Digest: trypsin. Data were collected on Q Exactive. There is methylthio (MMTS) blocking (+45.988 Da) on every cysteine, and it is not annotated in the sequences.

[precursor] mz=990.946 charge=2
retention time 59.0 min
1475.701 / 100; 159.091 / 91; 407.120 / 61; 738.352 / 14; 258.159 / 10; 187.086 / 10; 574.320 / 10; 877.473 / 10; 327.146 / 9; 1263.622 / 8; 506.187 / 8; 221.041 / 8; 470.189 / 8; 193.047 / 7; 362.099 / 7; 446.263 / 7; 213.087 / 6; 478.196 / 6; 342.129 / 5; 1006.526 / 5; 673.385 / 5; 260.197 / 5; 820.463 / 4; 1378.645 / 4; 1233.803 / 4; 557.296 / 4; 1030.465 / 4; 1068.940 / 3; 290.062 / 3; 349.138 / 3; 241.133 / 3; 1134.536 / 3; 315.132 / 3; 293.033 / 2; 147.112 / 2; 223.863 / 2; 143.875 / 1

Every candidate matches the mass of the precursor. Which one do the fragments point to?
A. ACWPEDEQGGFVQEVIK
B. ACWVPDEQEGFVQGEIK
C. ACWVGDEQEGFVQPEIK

B, i.e. ACWVPDEQEGFVQGEIK. Per candidate, the matched b and y ions number 4 for A, 15 for B and 7 for C.

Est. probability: 0.99
Peak labels: y(1) 147.112, immonium W 159.091, a(2) 193.047, internal-PD 213.087, b(2) 221.041, y(2) 260.197, internal-QEG 315.132, internal-PDE 342.129, b(3) 407.120, y(4) 446.263, internal-PDEQ 470.189, a(4) 478.196, b(4) 506.187, y(5)-17 557.296, y(5) 574.320, y(6) 673.385, y(13)^2 738.352, y(7) 820.463, y(8) 877.473, y(9) 1006.526, y(11) 1263.622, y(12) 1378.645, y(13) 1475.701